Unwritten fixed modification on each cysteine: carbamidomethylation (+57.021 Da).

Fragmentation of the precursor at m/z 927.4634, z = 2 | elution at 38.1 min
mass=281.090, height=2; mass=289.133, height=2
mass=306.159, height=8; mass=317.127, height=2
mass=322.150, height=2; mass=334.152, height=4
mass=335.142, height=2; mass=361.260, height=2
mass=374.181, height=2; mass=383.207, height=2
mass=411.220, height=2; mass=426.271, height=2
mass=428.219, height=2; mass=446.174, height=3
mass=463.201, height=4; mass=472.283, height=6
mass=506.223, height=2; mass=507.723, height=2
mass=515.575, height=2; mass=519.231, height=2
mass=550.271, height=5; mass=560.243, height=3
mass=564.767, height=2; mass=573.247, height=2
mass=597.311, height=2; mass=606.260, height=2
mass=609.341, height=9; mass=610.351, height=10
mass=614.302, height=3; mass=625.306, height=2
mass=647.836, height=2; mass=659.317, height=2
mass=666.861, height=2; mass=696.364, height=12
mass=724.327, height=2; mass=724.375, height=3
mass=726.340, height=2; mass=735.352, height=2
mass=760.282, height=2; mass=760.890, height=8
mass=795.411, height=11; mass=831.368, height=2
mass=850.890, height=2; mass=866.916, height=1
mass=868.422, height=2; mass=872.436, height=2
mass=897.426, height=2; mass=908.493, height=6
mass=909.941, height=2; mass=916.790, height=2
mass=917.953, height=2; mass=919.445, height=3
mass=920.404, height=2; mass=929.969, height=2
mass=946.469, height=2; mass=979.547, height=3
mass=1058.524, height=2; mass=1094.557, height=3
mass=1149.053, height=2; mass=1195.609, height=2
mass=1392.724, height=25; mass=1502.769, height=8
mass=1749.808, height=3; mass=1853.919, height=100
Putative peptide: WFEPVTDAIADHPVTR
Reliability: 99%
Modified residues: none
Error: +0.8 ppm
Protein match: Biofilm formation and stress response factor BsmA (CCNA_03153, A0A0H3CAW2)
Taxon: Caulobacter vibrioides
Order not fixed by the main ion series: W1-F2, P13-R16
Peak labels:
306.159 → a2+
334.152 → b2+
463.201 → b3+
472.283 → y4+
560.243 → b4+
609.341 → y5+
647.836 → y12++
659.317 → b5+
696.364 → y13++
724.375 → y6+
760.890 → y14++
795.411 → y7+
908.493 → y8+
979.547 → y9+
1094.557 → y10+
1195.609 → y11+
1502.769 → y14-H2O+
1853.919 → precursor+

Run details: Sample organism: Caulobacter vibrioides NA1000. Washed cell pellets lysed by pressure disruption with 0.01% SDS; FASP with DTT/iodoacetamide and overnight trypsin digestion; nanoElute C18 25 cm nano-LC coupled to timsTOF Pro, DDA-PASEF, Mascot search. The proteins had been digested by trypsin. The mass spectrometer used for acquisition was timsTOF Pro.